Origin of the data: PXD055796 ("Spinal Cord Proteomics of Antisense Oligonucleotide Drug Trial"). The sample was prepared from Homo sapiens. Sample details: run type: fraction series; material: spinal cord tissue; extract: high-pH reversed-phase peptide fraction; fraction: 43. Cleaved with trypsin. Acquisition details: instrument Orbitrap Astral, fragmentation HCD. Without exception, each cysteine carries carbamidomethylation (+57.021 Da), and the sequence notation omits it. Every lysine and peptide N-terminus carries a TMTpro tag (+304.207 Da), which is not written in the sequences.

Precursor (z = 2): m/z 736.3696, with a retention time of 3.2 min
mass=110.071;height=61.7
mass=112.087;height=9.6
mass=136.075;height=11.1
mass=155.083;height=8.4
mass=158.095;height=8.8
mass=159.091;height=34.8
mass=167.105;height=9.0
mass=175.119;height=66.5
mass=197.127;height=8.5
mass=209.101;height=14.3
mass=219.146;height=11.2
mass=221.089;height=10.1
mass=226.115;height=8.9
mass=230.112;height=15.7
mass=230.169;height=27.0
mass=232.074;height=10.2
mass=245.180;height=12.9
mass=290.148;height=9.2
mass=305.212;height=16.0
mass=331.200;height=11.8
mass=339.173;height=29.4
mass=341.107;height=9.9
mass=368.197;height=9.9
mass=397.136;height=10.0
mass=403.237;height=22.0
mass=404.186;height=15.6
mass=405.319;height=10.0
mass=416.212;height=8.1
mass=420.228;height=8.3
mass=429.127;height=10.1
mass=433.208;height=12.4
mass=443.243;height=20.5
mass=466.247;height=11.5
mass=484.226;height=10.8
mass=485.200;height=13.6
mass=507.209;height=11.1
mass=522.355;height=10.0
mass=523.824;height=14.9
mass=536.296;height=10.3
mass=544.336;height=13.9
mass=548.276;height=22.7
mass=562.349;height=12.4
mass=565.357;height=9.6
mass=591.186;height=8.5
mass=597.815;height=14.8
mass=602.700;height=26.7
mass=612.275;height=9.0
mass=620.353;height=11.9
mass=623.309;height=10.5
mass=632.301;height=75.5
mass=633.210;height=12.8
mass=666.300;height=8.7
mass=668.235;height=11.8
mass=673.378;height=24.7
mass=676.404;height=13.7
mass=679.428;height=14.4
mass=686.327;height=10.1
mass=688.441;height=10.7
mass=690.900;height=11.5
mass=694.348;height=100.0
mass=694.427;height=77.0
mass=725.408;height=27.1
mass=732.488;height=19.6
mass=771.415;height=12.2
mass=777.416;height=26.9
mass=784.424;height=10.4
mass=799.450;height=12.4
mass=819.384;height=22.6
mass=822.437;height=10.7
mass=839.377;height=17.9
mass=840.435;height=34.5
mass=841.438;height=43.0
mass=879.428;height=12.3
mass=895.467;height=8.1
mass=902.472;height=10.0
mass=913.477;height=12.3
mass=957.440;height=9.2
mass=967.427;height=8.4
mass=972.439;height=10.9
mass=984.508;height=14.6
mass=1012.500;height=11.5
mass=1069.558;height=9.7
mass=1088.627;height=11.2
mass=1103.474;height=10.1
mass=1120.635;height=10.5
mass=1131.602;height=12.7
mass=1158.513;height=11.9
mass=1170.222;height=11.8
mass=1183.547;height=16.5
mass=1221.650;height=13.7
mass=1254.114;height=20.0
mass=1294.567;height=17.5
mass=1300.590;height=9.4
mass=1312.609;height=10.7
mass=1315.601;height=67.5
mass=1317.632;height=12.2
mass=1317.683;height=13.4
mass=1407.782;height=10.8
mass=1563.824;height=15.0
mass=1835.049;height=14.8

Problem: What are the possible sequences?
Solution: SLGYDVENDR (99%)

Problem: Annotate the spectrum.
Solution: imm. R-NH3 (112.087); imm. Y (136.075); y1-NH3+ (158.095); y1+ (175.119); y2+ (290.148); intact tag (305.212); y3+ (404.186); b3-H2O+ (544.336); b3+ (562.349); y5+ (632.301); b4+ (725.408); b5-H2O+ (822.437); b5+ (840.435); y8+ (967.427)

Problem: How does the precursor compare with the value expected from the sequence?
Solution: Computed m/z 736.3710, giving -2.0 ppm error.

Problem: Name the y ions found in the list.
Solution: y1, y2, y3, y5 and y8.

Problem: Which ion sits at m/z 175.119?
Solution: What appears at m/z 175.119 is y1+, namely the last residue (R), charge 1+.